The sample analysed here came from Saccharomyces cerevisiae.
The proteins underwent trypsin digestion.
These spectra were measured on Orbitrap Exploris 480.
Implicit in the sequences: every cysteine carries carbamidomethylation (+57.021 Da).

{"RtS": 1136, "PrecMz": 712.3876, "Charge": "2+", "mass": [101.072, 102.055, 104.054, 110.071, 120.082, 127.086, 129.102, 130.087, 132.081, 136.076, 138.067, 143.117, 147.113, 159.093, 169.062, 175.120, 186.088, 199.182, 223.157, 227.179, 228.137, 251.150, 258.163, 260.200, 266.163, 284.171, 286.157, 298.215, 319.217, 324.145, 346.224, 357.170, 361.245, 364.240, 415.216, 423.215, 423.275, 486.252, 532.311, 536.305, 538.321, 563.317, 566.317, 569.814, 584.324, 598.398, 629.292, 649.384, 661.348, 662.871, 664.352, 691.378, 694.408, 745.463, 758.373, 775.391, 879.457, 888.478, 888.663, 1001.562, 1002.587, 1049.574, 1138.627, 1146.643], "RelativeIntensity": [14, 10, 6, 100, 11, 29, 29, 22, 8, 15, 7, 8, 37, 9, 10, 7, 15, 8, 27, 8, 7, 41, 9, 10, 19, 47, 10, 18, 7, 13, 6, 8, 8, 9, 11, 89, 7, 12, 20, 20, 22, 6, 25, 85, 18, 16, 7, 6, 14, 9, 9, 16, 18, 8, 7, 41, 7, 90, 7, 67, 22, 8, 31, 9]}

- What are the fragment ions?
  {"imm E": 102.055, "imm H": 110.071, "y1-H2O": 129.102, "y1-NH3": 130.087, "y1": 147.113, "imm W": 159.093, "internal HL-CO": 223.157, "internal IN": 228.137, "internal HL": 251.150, "a2": 258.163, "y2": 260.200, "b2": 286.157, "internal WH": 324.145, "y3": 361.245, "b3": 423.215, "y5": 532.311, "b4": 536.305, "y10++": 569.814, "b5": 649.384, "y6": 661.348, "y7-NH3": 758.373, "y7": 775.391, "y8": 888.478, "y9": 1001.562, "y10": 1138.627}

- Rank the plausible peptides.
  * VWHLINEGNTLK - 0.99

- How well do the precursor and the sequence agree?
  Error -0.9 ppm vs. calculated m/z 712.3883.

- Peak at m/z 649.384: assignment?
  At m/z 649.384: b5, corresponding to the first 5 residues (VWHLI), charge 1+.

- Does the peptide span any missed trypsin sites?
  There are none.

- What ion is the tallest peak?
  The signal at m/z 110.071 is annotated imm H: the immonium ion of histidine.